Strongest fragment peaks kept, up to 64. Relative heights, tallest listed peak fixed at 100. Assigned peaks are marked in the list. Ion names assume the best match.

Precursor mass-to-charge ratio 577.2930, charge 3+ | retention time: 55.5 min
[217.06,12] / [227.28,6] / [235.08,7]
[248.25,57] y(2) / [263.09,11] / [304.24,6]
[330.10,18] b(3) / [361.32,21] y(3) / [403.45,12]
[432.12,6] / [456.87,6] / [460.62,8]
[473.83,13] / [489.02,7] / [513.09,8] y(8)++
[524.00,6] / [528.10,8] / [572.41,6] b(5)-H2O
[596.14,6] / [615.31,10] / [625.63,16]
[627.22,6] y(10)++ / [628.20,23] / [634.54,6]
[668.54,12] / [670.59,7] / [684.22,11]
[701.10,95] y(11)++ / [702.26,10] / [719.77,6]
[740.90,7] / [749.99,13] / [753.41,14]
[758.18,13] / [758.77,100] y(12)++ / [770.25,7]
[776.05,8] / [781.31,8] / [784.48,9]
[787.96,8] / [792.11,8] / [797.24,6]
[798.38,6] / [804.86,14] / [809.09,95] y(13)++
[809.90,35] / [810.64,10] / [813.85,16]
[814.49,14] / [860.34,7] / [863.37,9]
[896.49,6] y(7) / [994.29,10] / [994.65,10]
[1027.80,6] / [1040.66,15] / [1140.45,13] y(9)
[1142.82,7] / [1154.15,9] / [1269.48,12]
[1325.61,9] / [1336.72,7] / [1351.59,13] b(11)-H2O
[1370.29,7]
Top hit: LTDFLDERSEYLTK - 0.99
Chemical formula: C77H120N18O27 | Theoretical neutral mass: 1728.8570 Da | Cleavages seen: 9 of 13 | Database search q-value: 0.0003 | Measured neutral mass: 1728.857 Da | Order not fixed by the main ion series: R8-Y11, T13-K14

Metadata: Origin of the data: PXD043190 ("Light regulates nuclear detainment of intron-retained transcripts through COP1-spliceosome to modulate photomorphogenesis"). In terms of species, the sample is from Arabidopsis thaliana. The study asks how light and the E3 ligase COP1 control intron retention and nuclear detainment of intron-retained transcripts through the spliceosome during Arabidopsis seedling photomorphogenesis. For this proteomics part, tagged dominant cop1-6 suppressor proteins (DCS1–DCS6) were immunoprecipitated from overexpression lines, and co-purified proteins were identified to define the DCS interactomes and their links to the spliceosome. Immunoprecipitation of tagged DCS proteins, on-bead Lys-C/trypsin digestion, StageTip cleanup; Easy-nLC 1200 with a 35 cm C18 column, 75 min gradient; Orbitrap Eclipse DDA with HCD fragmentation and ion-trap MS2. Sample details: genotype: DCS5 overexpression (YFP tag); treatment: immunoprecipitation bait DCS5 (YFP tag). For digestion, trypsin was used. Method used for fragmentation: HCD. MS2 resolution: low (0.5 m/z tolerance).